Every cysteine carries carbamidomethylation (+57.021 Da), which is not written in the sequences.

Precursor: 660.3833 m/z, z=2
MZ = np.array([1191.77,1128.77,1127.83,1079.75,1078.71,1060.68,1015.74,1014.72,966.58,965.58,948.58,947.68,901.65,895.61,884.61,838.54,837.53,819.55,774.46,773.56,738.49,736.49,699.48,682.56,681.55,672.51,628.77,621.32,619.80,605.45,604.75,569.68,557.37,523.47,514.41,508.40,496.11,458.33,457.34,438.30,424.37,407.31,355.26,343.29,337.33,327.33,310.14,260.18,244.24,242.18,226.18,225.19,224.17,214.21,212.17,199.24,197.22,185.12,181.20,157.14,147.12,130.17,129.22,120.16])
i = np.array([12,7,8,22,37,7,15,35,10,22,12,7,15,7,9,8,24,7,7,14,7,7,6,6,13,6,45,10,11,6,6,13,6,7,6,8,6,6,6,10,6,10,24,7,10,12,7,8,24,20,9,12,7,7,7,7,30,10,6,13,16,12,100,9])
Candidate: KIIQTDLTM(+15.99)LK
Estimated confidence: 99%
Modifications: oxidation on M9 | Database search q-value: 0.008 | Protein's organism: Homo sapiens | Neutral mass: 1318.752 Da | Residues the ladder does not order: none
Peaks accounted for:
mz,ion
129.22,y1-H2O
1078.71,y9
837.53,y7
355.26,b3
965.58,y8
1079.75,y9 M+1
242.18,b2
147.12,y1
681.55,b6-H2O
1191.77,y10
948.58,y8-NH3
327.33,a3
225.19,b2-NH3
337.33,b3-H2O
407.31,y3
966.58,y8 M+1
621.32,y5
508.40,y4
260.18,y2
838.54,y7 M+1
224.17,b2-H2O
214.21,a2
736.49,y6
947.68,y8-H2O
895.61,b8-H2O
819.55,y7-H2O
699.48,b6
457.34,b8^2

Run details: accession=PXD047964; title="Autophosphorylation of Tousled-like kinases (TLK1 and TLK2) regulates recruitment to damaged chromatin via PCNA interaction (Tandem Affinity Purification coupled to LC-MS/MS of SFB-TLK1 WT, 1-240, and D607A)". Sample organism: Homo sapiens. Sample details: strain: HEK293T; material: cells; treatment: tandem affinity purification with SFB-TLK1 bait; extract: streptavidin and S-protein affinity purified complexes. Digested with trypsin. Instrument: Orbitrap Fusion Lumos. Fragment tolerance: 0.5 m/z.